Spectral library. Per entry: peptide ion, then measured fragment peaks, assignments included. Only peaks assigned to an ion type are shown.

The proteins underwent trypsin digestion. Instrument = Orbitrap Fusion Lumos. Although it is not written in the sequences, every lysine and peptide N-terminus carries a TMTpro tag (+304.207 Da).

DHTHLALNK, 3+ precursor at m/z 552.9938
110.071=91[Imm-H] 223.155=24[HL-CO internal] 251.150=58[HL internal] 389.202=41[b4-H2O++] 398.207=100[b4++]
420.241=65[b1] 451.319=41[y1] 454.749=42[b5++] 490.267=30[b6++] 529.305=11[a2]
557.300=39[b2] 565.363=61[y2] 630.353=22[a3] 640.336=41[b3-H2O] 658.348=53[b3]
678.444=38[y3] 749.486=56[y4] 795.406=11[b4] 862.569=19[y5] 908.493=4[b5]
Estimated confidence: 99%

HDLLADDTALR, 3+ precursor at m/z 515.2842
110.071=17[Imm-H] 221.640=28[b1++] 279.153=100[b2++] 305.214=6[tag ion] 335.695=31[b3++]
359.240=4[y3] 392.237=3[b4++] 403.145=2[ADDT internal] 414.278=3[a1] 442.273=13[b1]
460.287=27[y4] 557.300=50[b2] 575.314=19[y5] 642.393=3[a3] 690.340=23[y6]
743.372=2[y7-H2O] 744.355=2[y7-NH3] 761.377=46[y7] 783.472=1[b4] 874.461=20[y8]
987.545=4[y9]
Estimated confidence: 99%

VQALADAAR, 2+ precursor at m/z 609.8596
158.093=6[y1-NH3] 175.119=27[y1] 229.129=6[y2-NH3] 246.156=2[y2] 258.109=3[ADA internal]
300.166=5[y3-NH3] 305.214=7[tag ion] 313.187=2[QAL internal] 317.193=100[y3] 376.287=11[a1]
384.224=2[QALA internal] 404.283=26[b1] 415.194=4[y4-NH3] 432.221=6[y4] 486.231=3[y5-NH3]
503.258=5[y5] 532.341=16[b2] 575.384=3[a3] 600.854=4[precursor-H2O++] 601.348=3[precursor-NH3++]
603.378=33[b3] 616.342=7[y6] 687.377=12[y7] 688.467=2[a4] 716.461=17[b4]
787.502=8[b5] 797.423=2[y8-H2O] 798.409=6[y8-NH3] 815.437=24[y8] 902.527=40[b6]
973.564=8[b7]
Estimated confidence: 99%

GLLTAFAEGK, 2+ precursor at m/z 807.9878
305.213=42[tag ion] 362.236=18[b1] 451.320=91[y1] 475.320=28[b2] 508.341=100[y2]
588.405=26[b3] 637.382=25[y3] 671.436=9[b4-H2O] 689.450=28[b4] 708.420=17[y4]
760.486=28[b5] 855.488=22[y5] 907.559=18[b6] 926.530=15[y6] 978.597=15[b7]
1027.572=22[y7] 1107.645=13[b8]
Estimated confidence: 99%

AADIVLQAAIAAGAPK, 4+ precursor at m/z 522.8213
185.128=2[AI internal] 200.102=9[QA internal] 242.149=11[LQ internal] 256.165=6[AAI internal] 271.139=11[QAA internal]
274.689=71[y2++] 297.154=2[AGAP internal] 305.214=4[tag ion] 313.186=8[LQA internal] 327.202=4[AAIA internal]
384.224=7[LQAA internal] 447.289=4[b2] 451.319=55[y1] 548.371=100[y2] 562.314=74[b3]
619.408=4[y3] 647.404=3[a4] 675.398=74[b4] 746.473=3[a5] 747.467=8[y5]
774.466=76[b5] 818.504=5[y6] 887.548=17[b6] 1015.608=2[b7] 1086.639=1[b8]
Estimated confidence: 99%